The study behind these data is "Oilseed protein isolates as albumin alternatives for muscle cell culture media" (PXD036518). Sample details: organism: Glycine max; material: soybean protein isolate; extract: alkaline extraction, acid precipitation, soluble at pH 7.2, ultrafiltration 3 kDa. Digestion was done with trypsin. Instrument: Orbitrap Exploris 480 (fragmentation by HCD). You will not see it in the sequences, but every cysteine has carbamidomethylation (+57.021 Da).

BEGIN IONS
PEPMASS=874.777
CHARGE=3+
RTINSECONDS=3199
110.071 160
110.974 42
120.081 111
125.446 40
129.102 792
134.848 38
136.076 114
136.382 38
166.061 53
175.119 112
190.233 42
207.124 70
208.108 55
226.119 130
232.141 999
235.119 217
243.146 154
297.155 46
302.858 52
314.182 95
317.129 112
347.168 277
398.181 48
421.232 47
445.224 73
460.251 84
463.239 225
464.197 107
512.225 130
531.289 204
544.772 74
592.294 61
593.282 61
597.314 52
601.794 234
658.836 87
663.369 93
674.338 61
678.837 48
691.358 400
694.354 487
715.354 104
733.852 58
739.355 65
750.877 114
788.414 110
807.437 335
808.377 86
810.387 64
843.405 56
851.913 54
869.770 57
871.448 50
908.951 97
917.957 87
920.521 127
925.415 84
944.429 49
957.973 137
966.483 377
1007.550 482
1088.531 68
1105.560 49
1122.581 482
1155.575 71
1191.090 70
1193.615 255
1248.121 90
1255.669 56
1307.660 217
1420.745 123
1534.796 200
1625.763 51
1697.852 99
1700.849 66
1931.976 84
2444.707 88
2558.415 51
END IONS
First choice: KNAMFVPHYNLNAN(deam)SIIYALN(deam)GR
Confidence: 0.99
Next best: none close
Modifications: deamidation on N14 and deamidation on N21 | Intensity explained: 78% | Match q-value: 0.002 | Precursor neutral mass: 2621.309 Da | Residues whose order the peaks leave open: K1-N2
Assignments:
110.07,imm. H
120.08,imm. F
136.08,imm. Y
175.12,y1
207.12,PH-CO internal
226.12,b2-NH3
232.14,y2
235.12,PH internal
243.15,b2
297.16,b3-NH3
314.18,b3
317.13,NAM internal
347.17,y3
398.18,PHY internal
445.22,b4
460.25,y4
463.24,b8^2
464.20,NAMF internal
512.23,PHYN internal
531.29,y5
544.77,b9^2
592.29,b5
593.28,b10-NH3^2
597.31,y11^2
601.79,b10^2
663.37,a6
674.34,b6-NH3
691.36,b6
694.35,y6
715.35,b12^2
739.36,PHYNLN internal
750.88,b13^2
788.41,b7
807.44,y7
851.91,b15^2
908.95,y16-H2O^2
917.96,y16^2
920.52,y8
957.97,y17-NH3^2
966.48,y17^2
1007.55,y9
1088.53,b9
1105.56,y10-NH3
1122.58,y10
1193.62,y11
1307.66,y12
1420.75,y13
1534.80,y14
1697.85,y15
1931.98,y17